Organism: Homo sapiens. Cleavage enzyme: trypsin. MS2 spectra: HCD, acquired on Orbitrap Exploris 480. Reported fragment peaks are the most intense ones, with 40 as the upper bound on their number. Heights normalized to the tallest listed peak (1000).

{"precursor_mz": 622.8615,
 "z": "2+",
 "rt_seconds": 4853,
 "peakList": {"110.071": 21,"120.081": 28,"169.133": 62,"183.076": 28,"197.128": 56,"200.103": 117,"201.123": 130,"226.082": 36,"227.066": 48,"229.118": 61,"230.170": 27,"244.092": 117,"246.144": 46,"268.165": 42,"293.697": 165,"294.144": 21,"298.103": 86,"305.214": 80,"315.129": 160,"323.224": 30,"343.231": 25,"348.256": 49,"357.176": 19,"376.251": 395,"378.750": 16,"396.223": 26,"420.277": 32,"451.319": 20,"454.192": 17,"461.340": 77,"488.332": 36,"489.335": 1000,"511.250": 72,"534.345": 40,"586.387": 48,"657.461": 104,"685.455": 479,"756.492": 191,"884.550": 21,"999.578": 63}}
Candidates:
#1 [TMTpro]-AIPVAQDLN | firm, 99%
Mods: a TMTpro tag on the N-terminus; Formula: C49[13C]7H94N12[15N]2O17; Measured neutral mass: 1243.708 Da; Cleavage: one end was not made by the enzyme
Fragment assignments:
489.34 b2
685.46 b4
376.25 b1
756.49 b5
315.13 int(AQD)
244.09 int(QD)
200.10 int(AQ)
657.46 a4
305.21 intact tag
461.34 a2
511.25 int(PVAQD)
999.58 b7
169.13 int(PV-CO)
229.12 y2-NH3
197.13 int(PV)
348.26 a1
586.39 b3
246.14 y2
268.17 int(PVA)
396.22 int(PVAQ)
884.55 b6
357.18 int(QDL)